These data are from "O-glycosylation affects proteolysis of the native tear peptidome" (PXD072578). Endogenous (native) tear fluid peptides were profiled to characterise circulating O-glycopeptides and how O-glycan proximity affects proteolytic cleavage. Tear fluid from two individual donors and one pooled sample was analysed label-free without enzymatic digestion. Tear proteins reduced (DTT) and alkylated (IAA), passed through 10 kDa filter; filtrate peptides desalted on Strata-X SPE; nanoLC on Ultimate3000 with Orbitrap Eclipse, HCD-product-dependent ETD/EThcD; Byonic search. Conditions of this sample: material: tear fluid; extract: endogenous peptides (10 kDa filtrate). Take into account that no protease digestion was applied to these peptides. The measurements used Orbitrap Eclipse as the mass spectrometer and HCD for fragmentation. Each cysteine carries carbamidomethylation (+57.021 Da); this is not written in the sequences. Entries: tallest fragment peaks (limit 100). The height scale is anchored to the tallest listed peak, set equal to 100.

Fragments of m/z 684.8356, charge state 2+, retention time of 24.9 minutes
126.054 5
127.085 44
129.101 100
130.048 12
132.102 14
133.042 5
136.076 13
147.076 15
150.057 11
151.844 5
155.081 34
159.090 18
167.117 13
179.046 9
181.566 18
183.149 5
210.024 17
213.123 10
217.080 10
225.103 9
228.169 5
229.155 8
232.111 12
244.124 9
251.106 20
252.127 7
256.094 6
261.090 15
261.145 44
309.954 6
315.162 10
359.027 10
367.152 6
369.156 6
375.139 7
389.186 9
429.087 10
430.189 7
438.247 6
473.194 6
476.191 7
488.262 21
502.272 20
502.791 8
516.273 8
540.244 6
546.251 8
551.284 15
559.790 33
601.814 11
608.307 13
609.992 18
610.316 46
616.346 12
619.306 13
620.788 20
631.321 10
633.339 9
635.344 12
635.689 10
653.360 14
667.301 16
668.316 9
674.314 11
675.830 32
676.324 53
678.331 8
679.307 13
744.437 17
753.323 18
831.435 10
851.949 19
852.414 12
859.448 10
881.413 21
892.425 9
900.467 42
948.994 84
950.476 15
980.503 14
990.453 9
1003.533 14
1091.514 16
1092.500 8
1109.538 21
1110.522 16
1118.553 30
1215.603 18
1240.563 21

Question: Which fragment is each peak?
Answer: {"150.057": "y1 +M", "251.106": "y2 +T", "753.323": "y6", "881.413": "y7 +K", "980.503": "y8 +V", "1109.538": "y9 +E", "1240.563": "y10 +M", "620.788": "y10^2+", "389.186": "b3 +KME", "488.262": "b4 +V", "616.346": "b5 +K", "744.437": "b6 +K", "1003.533": "b8 +CV", "502.272": "b8^2+", "1118.553": "b9 +D", "559.790": "b9^2+", "610.316": "b10^2+ +T", "1091.514": "y9-H2O", "1092.500": "y9-NH3", "551.284": "b9-NH3^2+", "675.830": "precursor-H2O^2+", "676.324": "precursor-NH3^2+", "133.042": "C(cam) immonium"}

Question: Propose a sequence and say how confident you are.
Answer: KMEVKKCVDTM
Reliability: very high

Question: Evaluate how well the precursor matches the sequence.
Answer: The theoretical value, m/z 684.8378, yields a relative error of -3.3 ppm.

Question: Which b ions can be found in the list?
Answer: b3, b4, b5, b6, b8, b9 and b10.